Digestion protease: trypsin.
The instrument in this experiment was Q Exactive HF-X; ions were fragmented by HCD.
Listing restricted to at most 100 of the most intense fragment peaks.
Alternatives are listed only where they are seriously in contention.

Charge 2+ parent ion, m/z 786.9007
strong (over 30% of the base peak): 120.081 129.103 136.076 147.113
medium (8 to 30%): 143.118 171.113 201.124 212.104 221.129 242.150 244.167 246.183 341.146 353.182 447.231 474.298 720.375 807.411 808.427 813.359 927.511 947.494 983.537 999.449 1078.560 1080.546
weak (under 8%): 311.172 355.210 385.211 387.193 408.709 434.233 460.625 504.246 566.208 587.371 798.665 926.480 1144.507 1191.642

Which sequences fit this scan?
GLVDM(+15.99)NPDQILDVK (99%)

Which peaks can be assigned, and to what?
147.113 y1
246.183 y2
474.298 y4
587.371 y5
927.511 y8
171.113 b2
385.211 b4
129.103 y1-H2O
143.118 a2
341.146 internal PDQ

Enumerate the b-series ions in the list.
b2 and b4.

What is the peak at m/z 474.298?
The ion at m/z 474.298 is y4, corresponding to the last 4 residues (LDVK), charge 1+.

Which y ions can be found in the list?
y1, y2, y4, y5 and y8.